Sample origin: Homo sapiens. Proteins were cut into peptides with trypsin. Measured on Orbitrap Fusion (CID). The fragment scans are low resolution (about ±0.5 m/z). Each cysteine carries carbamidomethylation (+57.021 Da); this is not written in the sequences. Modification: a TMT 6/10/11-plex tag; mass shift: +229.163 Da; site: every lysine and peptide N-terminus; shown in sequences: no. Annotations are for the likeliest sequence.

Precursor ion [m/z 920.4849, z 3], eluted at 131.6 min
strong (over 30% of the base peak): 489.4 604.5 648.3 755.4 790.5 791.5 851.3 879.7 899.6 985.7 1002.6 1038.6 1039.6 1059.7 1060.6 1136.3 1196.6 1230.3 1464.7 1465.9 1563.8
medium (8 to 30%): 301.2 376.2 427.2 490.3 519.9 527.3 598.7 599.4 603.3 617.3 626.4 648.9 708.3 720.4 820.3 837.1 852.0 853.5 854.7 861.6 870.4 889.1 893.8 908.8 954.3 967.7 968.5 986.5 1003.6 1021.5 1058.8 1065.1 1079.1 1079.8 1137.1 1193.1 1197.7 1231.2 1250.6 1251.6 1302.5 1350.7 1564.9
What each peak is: y1 = 376.2; y2 = 489.4; y3 = 604.5; y4 = 790.5; y6 = 1002.6; y7 = 1059.7; y8 = 1196.6; y9++ = 648.3; y11++ = 755.4; y13++ = 861.6; y15++ = 954.3; y20++ = 1230.3; b1 = 301.2; b3 = 527.3; b4 = 626.4; b6 = 853.5; b7 = 967.7; b8 = 1038.6; b8++ = 519.9; b10 = 1250.6; b12 = 1464.7; b13 = 1563.8; b14++ = 851.3; b15++ = 879.7; b17++ = 985.7; b19++ = 1136.3; y17-H2O++ = 1058.8; b8-NH3 = 1021.5; y14+++ or y8++ = 598.7; y2 M+1 = 490.3; y4 M+1 = 791.5; b7 M+1 = 968.5; y6 M+1 = 1003.6; b8 M+1 = 1039.6; y7 M+1 = 1060.6; y8 M+1 = 1197.7; b10 M+1 = 1251.6; b12 M+1 = 1465.9; b13 M+1 = 1564.9
Candidates, best first: {"APEVNLNAPDVDVHGPDWN[Deamidated]LK": "98%"}
Chemical formula: C118[13C]8H193N29[15N]2O38; Theoretical neutral mass: 2758.4332 Da; Precursor mass error: -0.1 ppm; Cleavages seen: 15 of 20; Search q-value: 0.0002; Precursor neutral mass: 2758.433 Da